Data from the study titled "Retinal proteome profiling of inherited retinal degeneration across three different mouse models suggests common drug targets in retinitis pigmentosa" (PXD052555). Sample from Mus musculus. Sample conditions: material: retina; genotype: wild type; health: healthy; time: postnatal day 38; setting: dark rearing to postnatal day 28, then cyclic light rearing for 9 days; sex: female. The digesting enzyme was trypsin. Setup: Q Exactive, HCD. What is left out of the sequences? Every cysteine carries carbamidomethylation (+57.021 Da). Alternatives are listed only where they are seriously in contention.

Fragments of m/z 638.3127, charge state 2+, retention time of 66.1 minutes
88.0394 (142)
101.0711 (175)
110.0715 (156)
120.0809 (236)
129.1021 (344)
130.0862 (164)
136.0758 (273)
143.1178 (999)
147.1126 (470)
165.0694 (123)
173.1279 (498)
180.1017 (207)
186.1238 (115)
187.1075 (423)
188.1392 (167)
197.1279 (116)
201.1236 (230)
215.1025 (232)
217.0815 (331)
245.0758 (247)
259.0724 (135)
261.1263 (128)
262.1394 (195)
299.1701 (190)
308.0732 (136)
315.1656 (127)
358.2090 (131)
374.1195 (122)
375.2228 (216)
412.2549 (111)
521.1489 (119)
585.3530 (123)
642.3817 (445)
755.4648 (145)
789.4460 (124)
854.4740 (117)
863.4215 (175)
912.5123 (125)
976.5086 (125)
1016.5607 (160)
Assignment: DEEM(+15.99)IGPILDK [99%]
Elemental formula: C54H90N12O21S; Calculated mass: 1274.6064 Da; Precursor error: +3.5 ppm; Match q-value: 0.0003; Source protein: Obg-like ATPase 1 (Ola1, Q9CZ30); Position in protein: 156-166; Residues whose order the peaks leave open: D1-E2, G6-I8
Peak labels:
a1	88.0394
y1-H2O	129.1021
y1-NH3	130.0862
y1	147.1126
a2	217.0815
b2	245.0758
y2	262.1394
b3	374.1195
y3	375.2228
b4	521.1489
y6	642.3817
y7	755.4648